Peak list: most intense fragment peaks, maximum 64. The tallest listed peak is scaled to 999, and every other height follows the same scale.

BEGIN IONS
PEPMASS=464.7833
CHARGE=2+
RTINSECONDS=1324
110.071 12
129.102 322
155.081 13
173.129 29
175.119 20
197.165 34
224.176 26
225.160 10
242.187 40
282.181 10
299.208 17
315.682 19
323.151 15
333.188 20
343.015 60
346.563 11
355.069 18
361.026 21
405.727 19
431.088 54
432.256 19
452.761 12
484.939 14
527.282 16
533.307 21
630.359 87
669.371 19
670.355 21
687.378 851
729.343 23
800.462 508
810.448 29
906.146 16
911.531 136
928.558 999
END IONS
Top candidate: KLGPTVASR
Reliability: confident, 99%
PTMs: none
Molecular formula: C40H73N13O12
Theoretical neutral mass: 927.5502 Da
Protein match: WD repeat-containing protein 81 (WDR81, Q562E7)
Location: 1235-1243
Neutral mass: 927.552 Da
Residues the ladder does not order: A7-S8
Fragment assignments: y1 (175.119); y3 (333.188); y4 (432.256); y5 (533.307); y6 (630.359); y6++ (315.682); y7 (687.378); y8 (800.462); b2 (242.187); b3 (299.208); y7-H2O (669.371); y7-NH3 (670.355); b2-H2O (224.176); b2-NH3 (225.160); b3-NH3 (282.181); p (928.558); GP internal (155.081)

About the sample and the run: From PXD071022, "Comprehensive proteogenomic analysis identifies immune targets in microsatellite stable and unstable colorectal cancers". The biological material was derived from Homo sapiens. These are peptides measured without any protease digest. Data acquired on Orbitrap Ascend.